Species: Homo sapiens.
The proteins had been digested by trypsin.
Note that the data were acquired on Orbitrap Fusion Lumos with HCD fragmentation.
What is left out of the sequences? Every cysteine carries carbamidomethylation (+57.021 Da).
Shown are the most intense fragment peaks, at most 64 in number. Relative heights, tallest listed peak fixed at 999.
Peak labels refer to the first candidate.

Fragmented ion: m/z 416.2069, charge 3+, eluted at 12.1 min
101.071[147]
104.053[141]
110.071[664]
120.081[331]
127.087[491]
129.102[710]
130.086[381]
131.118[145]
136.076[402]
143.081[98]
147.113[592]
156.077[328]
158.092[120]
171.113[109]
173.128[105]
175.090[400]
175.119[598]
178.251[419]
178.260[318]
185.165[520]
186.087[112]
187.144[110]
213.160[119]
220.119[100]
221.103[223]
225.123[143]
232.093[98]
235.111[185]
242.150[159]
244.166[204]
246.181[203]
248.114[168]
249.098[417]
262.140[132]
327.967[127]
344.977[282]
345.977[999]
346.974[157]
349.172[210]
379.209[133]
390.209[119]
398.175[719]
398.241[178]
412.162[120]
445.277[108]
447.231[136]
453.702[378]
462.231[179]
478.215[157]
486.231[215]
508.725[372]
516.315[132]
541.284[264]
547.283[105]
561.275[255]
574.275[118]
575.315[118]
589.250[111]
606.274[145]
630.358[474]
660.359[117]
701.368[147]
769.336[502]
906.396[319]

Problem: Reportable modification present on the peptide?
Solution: Negative.

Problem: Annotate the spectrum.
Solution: 147.113 -> y1, 262.140 -> y2, 349.172 -> y3, 175.090 -> y3++, 478.215 -> y4, 606.274 -> y5, 769.336 -> y6, 906.396 -> y7, 453.702 -> y7++, 574.275 -> y9++, 213.160 -> b2, 129.102 -> y1-H2O, 130.086 -> y1-NH3, 589.250 -> y5-NH3, 508.725 -> y8-H2O++, 185.165 -> a2, 379.209 -> internal-LQH, 101.071 -> imm. Q, 110.071 -> imm. H, 136.076 -> imm. Y

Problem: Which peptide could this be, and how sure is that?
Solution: VLQHYQESDK
Confidence: 99%

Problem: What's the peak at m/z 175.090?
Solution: The peak at m/z 175.090 belongs to y3++, i.e. the last 3 residues (SDK), charge 2+.

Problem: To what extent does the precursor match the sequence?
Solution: Error -0.1 ppm vs. calculated m/z 416.2069.

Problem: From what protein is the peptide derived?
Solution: Mitochondrial carrier homolog 2 (MTCH2, Q9Y6C9), residues 91 to 100.

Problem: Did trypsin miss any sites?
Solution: There are none.